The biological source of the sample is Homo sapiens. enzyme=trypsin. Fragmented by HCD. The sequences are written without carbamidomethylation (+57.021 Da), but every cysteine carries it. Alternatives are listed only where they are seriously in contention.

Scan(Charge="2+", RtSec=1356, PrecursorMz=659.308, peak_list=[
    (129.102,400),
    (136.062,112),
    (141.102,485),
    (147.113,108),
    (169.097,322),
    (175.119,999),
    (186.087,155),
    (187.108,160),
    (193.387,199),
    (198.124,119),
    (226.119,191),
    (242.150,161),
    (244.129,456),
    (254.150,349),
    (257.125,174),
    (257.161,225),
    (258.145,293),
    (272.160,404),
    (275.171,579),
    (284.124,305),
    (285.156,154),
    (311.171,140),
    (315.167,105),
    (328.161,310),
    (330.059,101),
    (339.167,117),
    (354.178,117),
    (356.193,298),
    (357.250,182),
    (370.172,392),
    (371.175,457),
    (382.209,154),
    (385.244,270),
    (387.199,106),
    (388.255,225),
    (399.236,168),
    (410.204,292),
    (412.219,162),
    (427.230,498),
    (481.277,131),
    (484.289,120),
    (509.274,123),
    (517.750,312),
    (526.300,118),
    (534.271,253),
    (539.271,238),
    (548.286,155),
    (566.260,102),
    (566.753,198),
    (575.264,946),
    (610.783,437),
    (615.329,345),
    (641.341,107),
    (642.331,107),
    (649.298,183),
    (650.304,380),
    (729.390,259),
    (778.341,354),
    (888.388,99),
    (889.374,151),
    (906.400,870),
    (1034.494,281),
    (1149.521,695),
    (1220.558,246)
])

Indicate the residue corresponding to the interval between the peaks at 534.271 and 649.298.
It works out to 115.027, which fits aspartate (D) (residue mass 115.027).

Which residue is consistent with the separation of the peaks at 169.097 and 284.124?
Between the peaks lies a gap of 115.027, matching asparagine (N) with deamidation, for which the residue mass is 115.027.

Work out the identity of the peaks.
175.119 is y1 | 575.264 is y9++ | 906.400 is y7 | 1149.521 is y9 | 141.102 is a2 | 244.129 is internal-N[Deamidated]K | 610.783 is y10++ | 650.304 is prec-H2O++ | 778.341 is y6 | 169.097 is b2 | 517.750 is y8++ | 284.124 is b3 | 1034.494 is y8 | 534.271 is y4 | 1220.558 is y10 | 257.161 is internal-KQ | 566.753 is y9-NH3++ | 649.298 is y5 | 412.219 is b4 | 889.374 is y7-NH3 | 315.167 is internal-AN[Deamidated]K | 566.260 is y9-H2O++ | 888.388 is y7-H2O

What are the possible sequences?
PAN[Deamidated]KQEDEVMR
How sure: firm, 99%
Next best: none found

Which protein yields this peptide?
Actin-related protein 2/3 complex subunit 3 (ARPC3, O15145), residues 120 to 130.

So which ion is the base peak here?
The ion at m/z 175.119 is y1, corresponding to the last residue (R), charge 1+.

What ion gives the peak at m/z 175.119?
Assignment for m/z 175.119: y1, i.e. the last residue (R), charge 1+.

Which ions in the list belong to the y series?
y1, y4, y5, y6, y7, y8, y9 and y10.